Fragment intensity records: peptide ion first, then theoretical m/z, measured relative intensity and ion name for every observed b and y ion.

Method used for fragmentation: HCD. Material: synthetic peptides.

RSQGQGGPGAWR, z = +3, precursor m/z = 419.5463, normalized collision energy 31
175.119 25 y1
186.603 3 b3++
215.114 7 b4++
244.140 15 b2
279.143 11 b5++
293.658 81 y5++
307.654 23 b6++
322.169 2 y6++
336.165 2 b7++
361.198 14 y2
372.199 21 b3
413.202 3 b9++
429.220 40 b4
432.235 16 y3
489.257 96 y4
557.279 15 b5
586.310 100 y5
614.300 13 b6
643.331 33 y6
671.322 41 b7
700.353 46 y7
825.396 1 b9

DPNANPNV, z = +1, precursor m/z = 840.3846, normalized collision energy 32
213.087 28 b2
232.129 29 y2
327.130 43 b3
329.182 100 y3
398.167 82 b4
443.225 16 y4
512.210 44 b5

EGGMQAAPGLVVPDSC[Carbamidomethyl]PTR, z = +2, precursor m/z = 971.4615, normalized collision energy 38
175.119 5 y1
187.071 1 b2
244.093 12 b3
373.219 7 y3
375.133 3 b4
533.250 4 y4
574.229 4 b6
620.282 68 y5
645.266 2 b7
735.309 3 y6
832.362 38 y7
931.430 17 y8
1030.499 13 y9
1143.583 3 y10
1200.604 7 y11
1297.657 100 y12
1368.694 14 y13
1439.731 7 y14

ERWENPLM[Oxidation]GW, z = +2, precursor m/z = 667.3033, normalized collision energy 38
205.097 21 y1
262.119 24 y2
286.151 7 b2
406.688 9 b6++
409.154 12 y3
472.230 4 b3
601.273 24 b4
619.291 6 y5
715.316 100 b5
812.369 7 b6
925.453 24 b7
1072.488 5 b8
1129.510 2 b9

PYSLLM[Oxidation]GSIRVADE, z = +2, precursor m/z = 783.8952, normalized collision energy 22
148.060 9 y1
261.123 39 b2
263.087 13 y2
334.124 8 y3
348.155 31 b3
433.193 11 y4
461.239 28 b4
553.779 3 y10++
567.802 14 b10++
574.324 31 b5
589.294 29 y5
610.321 2 y11++
617.337 45 b11++
652.855 73 b12++
653.837 11 y12++
702.378 10 y6
710.369 100 b13++
721.359 21 b6
735.369 12 y13++
778.380 5 b7
789.410 10 y7
846.432 46 y8
865.412 5 b8
978.496 7 b9
993.467 42 y9
1106.551 27 y10
1134.598 8 b10
1219.635 9 y11
1233.666 4 b11
1304.703 4 b12
1306.667 29 y12
1469.730 2 y13